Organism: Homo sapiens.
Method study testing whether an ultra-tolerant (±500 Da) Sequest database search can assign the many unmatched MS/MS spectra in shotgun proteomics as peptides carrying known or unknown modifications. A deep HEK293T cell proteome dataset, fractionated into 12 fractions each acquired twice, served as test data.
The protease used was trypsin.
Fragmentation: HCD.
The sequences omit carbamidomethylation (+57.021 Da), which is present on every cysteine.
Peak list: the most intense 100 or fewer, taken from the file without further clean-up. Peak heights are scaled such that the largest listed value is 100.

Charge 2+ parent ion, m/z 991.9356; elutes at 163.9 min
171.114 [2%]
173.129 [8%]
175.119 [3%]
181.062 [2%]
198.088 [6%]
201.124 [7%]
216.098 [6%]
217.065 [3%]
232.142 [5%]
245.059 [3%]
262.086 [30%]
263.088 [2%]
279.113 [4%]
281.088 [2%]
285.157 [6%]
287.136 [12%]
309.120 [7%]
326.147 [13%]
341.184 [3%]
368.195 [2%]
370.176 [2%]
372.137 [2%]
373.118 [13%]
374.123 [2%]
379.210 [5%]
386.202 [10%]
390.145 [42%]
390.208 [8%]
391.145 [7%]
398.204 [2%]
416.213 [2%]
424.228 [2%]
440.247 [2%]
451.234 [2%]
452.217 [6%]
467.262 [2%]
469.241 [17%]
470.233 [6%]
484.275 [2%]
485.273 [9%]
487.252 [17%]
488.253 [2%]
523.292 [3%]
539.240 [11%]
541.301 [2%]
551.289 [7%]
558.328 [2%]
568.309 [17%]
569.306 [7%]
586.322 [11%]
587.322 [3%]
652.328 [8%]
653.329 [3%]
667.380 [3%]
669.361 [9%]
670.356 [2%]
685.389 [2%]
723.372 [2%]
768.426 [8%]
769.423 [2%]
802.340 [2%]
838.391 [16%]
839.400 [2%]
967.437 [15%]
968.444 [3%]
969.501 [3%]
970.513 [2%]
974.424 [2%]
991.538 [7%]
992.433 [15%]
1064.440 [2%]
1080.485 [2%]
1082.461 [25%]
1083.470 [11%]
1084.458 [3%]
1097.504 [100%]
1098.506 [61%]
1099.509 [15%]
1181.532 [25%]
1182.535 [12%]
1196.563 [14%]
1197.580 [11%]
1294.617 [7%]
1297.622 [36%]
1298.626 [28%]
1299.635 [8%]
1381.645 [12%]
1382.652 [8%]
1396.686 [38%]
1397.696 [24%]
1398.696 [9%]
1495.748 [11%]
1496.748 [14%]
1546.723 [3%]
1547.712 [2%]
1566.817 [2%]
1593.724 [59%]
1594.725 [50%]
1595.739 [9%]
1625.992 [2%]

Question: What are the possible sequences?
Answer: M(+15.99)NQPDSIVDEGELCFGR
Reliability: very strong, 99%

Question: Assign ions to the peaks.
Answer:
y1 175.119
b2-64 198.088
y2 232.142
b2-17 245.059
b2 262.086
b2 iso1 263.088
b3-64 326.147
b3-18 372.137
b3-17 373.118
b3-17 iso1 374.123
y3 379.210
b3 390.145
b3 iso1 391.145
y4 539.240
y5 652.328
y5 iso1 653.329
b7 802.340
y7 838.391
y7 iso1 839.400
y8 967.437
y8 iso1 968.444
y9-18 1064.440
y9 1082.461
y9 iso1 1083.470
y10 1181.532
y10 iso1 1182.535
y11 1294.617
y12 1381.645
y12 iso1 1382.652
y14 1593.724
y14 iso1 1594.725
y14 iso2 1595.739

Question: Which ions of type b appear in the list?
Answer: b2, b3 and b7.

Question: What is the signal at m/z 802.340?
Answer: m/z 802.340 represents b7, namely the first 7 residues (MNQPDSI), charge 1+.

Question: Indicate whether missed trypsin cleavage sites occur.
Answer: Zero missed sites.

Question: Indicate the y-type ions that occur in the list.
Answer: y1, y2, y3, y4, y5, y7, y8, y9, y10, y11, y12 and y14.